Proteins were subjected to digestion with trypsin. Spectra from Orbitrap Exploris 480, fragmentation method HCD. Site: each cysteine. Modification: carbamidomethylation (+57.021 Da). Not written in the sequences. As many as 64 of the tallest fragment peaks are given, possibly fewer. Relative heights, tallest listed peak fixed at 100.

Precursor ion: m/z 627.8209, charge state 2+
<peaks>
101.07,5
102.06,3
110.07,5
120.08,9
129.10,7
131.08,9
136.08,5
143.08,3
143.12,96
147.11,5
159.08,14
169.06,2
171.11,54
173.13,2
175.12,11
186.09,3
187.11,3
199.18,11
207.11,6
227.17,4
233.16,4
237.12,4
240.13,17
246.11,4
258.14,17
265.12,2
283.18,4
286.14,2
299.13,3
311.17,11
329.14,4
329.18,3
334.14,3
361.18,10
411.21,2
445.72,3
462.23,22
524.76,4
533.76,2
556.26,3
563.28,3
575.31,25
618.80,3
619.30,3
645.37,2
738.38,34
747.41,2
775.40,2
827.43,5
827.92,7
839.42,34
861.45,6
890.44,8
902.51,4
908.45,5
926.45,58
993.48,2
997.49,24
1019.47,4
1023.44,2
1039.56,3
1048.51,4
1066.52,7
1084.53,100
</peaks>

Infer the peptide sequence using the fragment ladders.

The precursor appears at m/z 627.8209 with charge 2+; its neutral mass is 1253.627 Da.

y ladder, read from the C-terminal end, beginning with water plus a proton (19.018):
y1 175.12: +156.10 = R
y 361.18: +186.06 = tentatively W, or A + D, or E + G, order unknown
y 462.23: +101.05 = T
y 575.31: +113.08 = L/I
y 738.38: +163.07 = Y
y 839.42: +101.04 = T
y 926.45: +87.03 = S
y 997.49: +71.04 = A
y 1084.53: +87.04 = S
The whole peptide (MH+) lies 170.10 above the last y ion, matching tentatively A + V, or G + L/I, order unknown

In the b series, reading runs from the N-terminus and begins at a proton (1.007):
b2 171.11: +170.10 = tentatively A + V, or G + L/I, order unknown
b3 258.14: +87.03 = S
b4 329.18: +71.04 = A

Partial sequence: [170.10]SASTYLT[186.06]R. L = Leu or Ile.

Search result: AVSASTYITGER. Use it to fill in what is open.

AV accounts for the 170.10 gap (calc. 170.106).
GE accounts for the 186.06 gap (calc. 186.064).
The peptide's calculated mass is 1253.625 Da.

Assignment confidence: 99%
Matched peaks: 102.06 = imm E, 131.08 = internal SA-28, 136.08 = imm Y, 143.12 = a2, 159.08 = internal SA, 171.11 = b2, 175.12 = y1, 187.11 = internal VS, 237.12 = internal TY-28, 240.13 = b3-18, 246.11 = internal SAS, 258.14 = b3, 265.12 = internal TY, 311.17 = b4-18, 329.18 = b4, 361.18 = y3, 411.21 = y7-18(2+), 462.23 = y4, 533.76 = y10-18(2+), 575.31 = y5, 619.30 = p-17(2+), 738.38 = y6, 775.40 = b8-18, 839.42 = y7, 908.45 = y8-18, 926.45 = y8, 997.49 = y9, 1066.52 = y10-18, 1084.53 = y10